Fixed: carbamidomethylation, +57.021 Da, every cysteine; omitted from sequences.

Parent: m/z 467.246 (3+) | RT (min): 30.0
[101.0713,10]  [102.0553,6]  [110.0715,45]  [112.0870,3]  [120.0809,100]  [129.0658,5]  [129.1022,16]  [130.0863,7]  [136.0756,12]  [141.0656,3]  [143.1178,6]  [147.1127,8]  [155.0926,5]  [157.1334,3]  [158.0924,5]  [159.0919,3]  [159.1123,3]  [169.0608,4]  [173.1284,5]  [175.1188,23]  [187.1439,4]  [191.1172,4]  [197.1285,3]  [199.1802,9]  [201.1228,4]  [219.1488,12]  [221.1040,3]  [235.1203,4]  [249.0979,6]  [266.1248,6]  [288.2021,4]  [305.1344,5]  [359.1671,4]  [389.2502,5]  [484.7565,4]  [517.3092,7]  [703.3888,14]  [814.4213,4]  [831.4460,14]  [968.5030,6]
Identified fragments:
| m/z | ion |
|---|---|
| 175.1188 | y1 |
| 288.2021 | y2 |
| 389.2502 | y3 |
| 517.3092 | y4 |
| 703.3888 | y5 |
| 831.4460 | y6 |
| 968.5030 | y7 |
| 484.7565 | y7++ |
| 158.0924 | y1-NH3 |
| 814.4213 | y6-NH3 |
| 219.1488 | a2 |
| 266.1248 | int. QH |
| 101.0713 | Imm-Q |
| 110.0715 | Imm-H |
| 112.0870 | Imm-R-NH3 |
| 120.0809 | Imm-F |
| 159.0919 | Imm-W |
Peptide: VFGQHQWQTLR (99%)
Modifications: none
Calculated mass: 1398.7157 Da
Share of listed intensity explained: 67%
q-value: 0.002
Order not fixed by the main ion series: V1-Q4

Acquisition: Digestion protease: trypsin. Fragmented using HCD.